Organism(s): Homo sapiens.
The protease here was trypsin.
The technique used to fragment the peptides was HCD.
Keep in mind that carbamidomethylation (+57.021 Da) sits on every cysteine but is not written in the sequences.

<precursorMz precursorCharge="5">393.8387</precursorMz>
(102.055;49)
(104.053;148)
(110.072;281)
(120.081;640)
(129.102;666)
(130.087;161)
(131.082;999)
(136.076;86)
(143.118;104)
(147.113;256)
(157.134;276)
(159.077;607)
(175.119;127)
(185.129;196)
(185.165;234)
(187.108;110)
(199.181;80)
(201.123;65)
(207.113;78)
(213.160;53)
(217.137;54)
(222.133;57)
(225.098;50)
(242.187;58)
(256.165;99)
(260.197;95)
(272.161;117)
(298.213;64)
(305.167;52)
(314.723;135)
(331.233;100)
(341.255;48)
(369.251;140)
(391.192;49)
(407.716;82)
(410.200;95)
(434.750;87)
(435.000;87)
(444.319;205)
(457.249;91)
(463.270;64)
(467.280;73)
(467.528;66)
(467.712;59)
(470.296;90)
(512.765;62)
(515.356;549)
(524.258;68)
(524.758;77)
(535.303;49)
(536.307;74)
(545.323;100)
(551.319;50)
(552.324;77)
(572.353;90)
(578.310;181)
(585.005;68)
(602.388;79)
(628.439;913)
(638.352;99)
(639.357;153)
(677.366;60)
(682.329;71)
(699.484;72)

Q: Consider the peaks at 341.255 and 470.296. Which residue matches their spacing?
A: The peaks are 129.041 apart, matching glutamate (E) with residue mass 129.043.

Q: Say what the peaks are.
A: 147.113 = y1 +K | 463.270 = y4 +KGM | 677.366 = y6 +VD | 407.716 = y7^2+ +H | 457.249 = y8^2+ +V | 305.167 = y8^3+ | 578.310 = y10^2+ +LE | 585.005 = y15^3+ | 213.160 = b2 +VI | 341.255 = b3 +K | 470.296 = b4 +E | 129.102 = y1-H2O | 130.087 = y1-NH3 | 512.765 = y9-H2O^2+ | 185.165 = a2 | 102.055 = Imm-E | 104.053 = Imm-M | 110.072 = Imm-H

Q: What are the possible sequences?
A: VIKEVKILEVHVDKGMK, 99%

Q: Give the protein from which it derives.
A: DnaJ homolog subfamily A member 2 (DNAJA2, O60884), residues 210 to 226.

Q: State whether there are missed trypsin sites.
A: Missed sites: 3, after K3, K6 and K14.

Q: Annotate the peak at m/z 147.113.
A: m/z 147.113 corresponds to y1, i.e. the last residue (K), charge 1+.

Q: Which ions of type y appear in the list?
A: y1, y4, y6, y7, y8, y10 and y15.